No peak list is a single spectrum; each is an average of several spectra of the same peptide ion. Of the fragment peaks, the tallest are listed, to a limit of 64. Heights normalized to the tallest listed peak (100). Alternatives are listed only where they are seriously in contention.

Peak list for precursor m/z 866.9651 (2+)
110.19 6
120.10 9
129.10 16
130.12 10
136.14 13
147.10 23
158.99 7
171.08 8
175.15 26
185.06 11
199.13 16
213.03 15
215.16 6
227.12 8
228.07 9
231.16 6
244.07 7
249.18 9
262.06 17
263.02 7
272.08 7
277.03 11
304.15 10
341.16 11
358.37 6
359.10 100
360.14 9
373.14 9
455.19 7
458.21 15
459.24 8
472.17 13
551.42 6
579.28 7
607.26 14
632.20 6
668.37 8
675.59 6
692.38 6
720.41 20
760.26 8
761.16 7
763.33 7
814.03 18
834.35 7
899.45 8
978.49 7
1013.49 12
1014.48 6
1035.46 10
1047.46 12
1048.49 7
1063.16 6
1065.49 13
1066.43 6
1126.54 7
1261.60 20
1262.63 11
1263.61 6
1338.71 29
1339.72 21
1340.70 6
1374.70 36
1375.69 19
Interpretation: GLGLEHLNGSSPVIPDK
How sure: 0.99
PTMs: none
Formula: C76H125N21O25
Monoisotopic mass: 1731.9155 Da
Explained intensity: 56%
Bonds covered: 13 of 16
Order not shown by the fragments: G1-L2, G9-S10, P12-V13
Annotation: y1 147.10; y2 262.06; y3 359.10; y4 472.17; y6 668.37; y9 899.45; y10 1013.49; y11 1126.54; y12++ 632.20; b2 171.08; b3 228.07; b4 341.16; b6 607.26; b7 720.41; b8 834.35; b10 978.49; b11 1065.49; b13 1261.60; b14 1374.70; y1-H2O 129.10; y2-H2O 244.07; y4-NH3 455.19; b11-H2O 1047.46; a6 579.28; a7 692.38; imm(H) 110.19; y3 iso1 360.14; y10 iso1 1014.48; b11 iso1 1066.43; b13 iso1 1262.63; b14 iso1 1375.69

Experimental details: The analysed material came from Zea mays. Peptides were fragmented with HCD. The fragment scans are low resolution (about ±0.5 m/z).